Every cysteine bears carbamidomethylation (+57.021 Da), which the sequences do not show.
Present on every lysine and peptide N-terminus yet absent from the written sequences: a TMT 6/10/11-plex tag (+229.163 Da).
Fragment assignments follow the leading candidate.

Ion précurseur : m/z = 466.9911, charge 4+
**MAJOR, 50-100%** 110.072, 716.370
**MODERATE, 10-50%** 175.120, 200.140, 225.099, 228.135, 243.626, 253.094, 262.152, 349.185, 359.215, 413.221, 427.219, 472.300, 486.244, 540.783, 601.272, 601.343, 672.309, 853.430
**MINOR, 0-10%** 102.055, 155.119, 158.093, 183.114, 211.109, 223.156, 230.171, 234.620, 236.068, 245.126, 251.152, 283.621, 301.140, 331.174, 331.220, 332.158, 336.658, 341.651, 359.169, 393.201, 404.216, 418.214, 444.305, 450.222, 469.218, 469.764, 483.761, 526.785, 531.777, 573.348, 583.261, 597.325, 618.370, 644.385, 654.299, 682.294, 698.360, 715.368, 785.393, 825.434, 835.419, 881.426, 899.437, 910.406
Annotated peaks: 102.055 (Imm-E), 110.072 (Imm-H), 158.093 (y1-NH3), 175.120 (y1), 200.140 (IN-CO internal), 223.156 (HI-CO internal), 225.099 (HS internal), 228.135 (IN internal), 230.171 (tag ion), 234.620 (y4-H2O^2), 243.626 (y4^2), 245.126 (y2-NH3), 251.152 (HI internal), 253.094 (DH internal), 262.152 (y2), 301.140 (y5^2), 331.174 (y3-H2O), 331.220 (a1), 332.158 (y3-NH3), 336.658 (y6^2), 349.185 (y3), 359.215 (b1), 393.201 (y7^2), 418.214 (b5-H2O^2), 427.219 (b5^2), 444.305 (a2), 450.222 (y8^2), 469.218 (y4-NH3), 472.300 (b2), 483.761 (b6^2), 486.244 (y4), 531.777 (b7-H2O^2), 540.783 (b7^2), 573.348 (a3), 583.261 (y5-H2O), 597.325 (b8^2), 601.272 (y5), 601.343 (b3), 654.299 (y6-H2O), 672.309 (y6), 698.360 (b4-H2O), 716.370 (b4), 785.393 (y7), 825.434 (a5), 835.419 (b5-H2O), 853.430 (b5), 881.426 (y8-H2O), 899.437 (y8)
Peptide: Q[Deamidated]IEDHINLADHSSR (0.99)
Modified residues: deamidation on Q1
Molecular formula: C75[13C]4H126N23[15N]O28
Calculated monoisotopic mass: 1863.9278 Da
Matched intensity: 89%
Bonds covered: 13 of 13
Source protein: Methyl-accepting chemotaxis sensory transducer (Dhaf_4362, B8FVG5)
Residues: 203-216
Stretches of unproven order: none

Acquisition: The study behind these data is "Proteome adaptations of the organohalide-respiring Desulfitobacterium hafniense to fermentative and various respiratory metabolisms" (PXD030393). The sample comes from Desulfitobacterium hafniense DCB-2. Sample conditions: strain: DCB-2; material: cells; extract: OFF-Gel peptide fraction; fraction: 02. The enzyme used for digestion was trypsin. Peptides were fragmented with HCD and the spectra were recorded on Orbitrap Fusion Lumos.